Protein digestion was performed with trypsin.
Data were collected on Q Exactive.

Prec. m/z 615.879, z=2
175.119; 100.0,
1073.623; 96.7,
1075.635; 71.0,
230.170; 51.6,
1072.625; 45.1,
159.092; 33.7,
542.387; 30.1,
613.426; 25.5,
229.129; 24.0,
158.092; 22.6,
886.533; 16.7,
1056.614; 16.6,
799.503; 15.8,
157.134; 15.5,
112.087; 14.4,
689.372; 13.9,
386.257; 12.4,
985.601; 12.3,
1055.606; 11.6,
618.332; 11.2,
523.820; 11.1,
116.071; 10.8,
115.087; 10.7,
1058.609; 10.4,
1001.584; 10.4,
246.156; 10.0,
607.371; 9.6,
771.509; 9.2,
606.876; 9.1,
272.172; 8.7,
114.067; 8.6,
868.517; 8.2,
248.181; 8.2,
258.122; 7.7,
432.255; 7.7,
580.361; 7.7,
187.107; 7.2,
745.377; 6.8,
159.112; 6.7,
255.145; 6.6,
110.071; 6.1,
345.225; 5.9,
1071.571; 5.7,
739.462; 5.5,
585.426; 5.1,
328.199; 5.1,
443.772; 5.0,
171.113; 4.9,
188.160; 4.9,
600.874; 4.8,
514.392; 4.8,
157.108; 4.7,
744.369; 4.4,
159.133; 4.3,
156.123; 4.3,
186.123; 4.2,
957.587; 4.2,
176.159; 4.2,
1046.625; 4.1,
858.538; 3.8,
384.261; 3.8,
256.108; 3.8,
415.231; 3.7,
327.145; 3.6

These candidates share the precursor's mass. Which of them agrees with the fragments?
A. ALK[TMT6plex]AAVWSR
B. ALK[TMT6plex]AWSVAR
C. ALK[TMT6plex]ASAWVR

B.

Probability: 0.99
Fragment matches: 112.09 Imm-R-NH3, 157.11 y(1)-H2O, 157.13 a(2), 158.09 y(1)-NH3, 159.09 Imm-W, 159.11 internal-SV-CO, 171.11 internal-VA, 175.12 y(1), 187.11 internal-SV, 229.13 y(2)-NH3, 230.17 cleaved tag, 246.16 y(2), 258.12 internal-AW, 328.20 y(3)-NH3, 345.23 y(3), 415.23 y(4)-NH3, 432.26 y(4), 443.77 b(6)^2+, 514.39 a(3), 523.82 y(7)^2+, 542.39 b(3), 580.36 y(8)^2+, 585.43 a(4), 606.88 precursor-H2O^2+, 607.37 precursor-NH3^2+, 613.43 b(4), 618.33 y(5), 689.37 y(6), 771.51 a(5), 799.50 b(5), 858.54 a(6), 868.52 b(6)-H2O, 886.53 b(6), 985.60 b(7), 1046.63 y(7)